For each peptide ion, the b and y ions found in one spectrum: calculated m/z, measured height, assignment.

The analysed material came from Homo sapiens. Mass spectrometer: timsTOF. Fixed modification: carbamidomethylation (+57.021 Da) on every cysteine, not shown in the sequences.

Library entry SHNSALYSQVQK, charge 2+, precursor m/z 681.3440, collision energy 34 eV
225.098 869 b2
275.171 811 y2
339.141 675 b3
374.240 467 y3
426.173 999 b4
497.210 623 b5
502.298 623 y4
589.330 285 y5
610.294 396 b6
752.394 675 y6
773.358 571 b7
860.390 344 b8
865.478 376 y7
936.515 324 y8
988.448 175 b9
1023.547 850 y9
1087.517 298 b10
1137.590 272 y10
1215.575 551 b11

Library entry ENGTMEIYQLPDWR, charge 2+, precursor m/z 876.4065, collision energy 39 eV
244.093 180 b2
301.114 93 b3
361.198 128 y2
402.162 158 b4
476.225 154 y3
533.202 215 b5
573.278 999 y4
662.245 101 b6
686.362 185 y5
775.329 157 b7
814.421 193 y6
938.392 140 b8
977.484 459 y7
1066.451 125 b9
1090.568 160 y8
1179.535 60 b10
1219.611 172 y9
1276.588 87 b11
1350.651 78 y10
1451.699 39 y11

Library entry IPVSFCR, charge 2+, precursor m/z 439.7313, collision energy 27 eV
310.213 294 b3
482.218 358 y3
569.250 757 y4
668.318 999 y5
765.371 783 y6

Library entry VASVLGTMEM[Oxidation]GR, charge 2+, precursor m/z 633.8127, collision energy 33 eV
258.145 878 b3
357.213 932 b4
470.297 425 b5
508.218 736 y4
639.259 574 y5
740.307 391 y6
797.328 999 y7
910.412 378 y8
1009.481 587 y9
1096.513 290 y10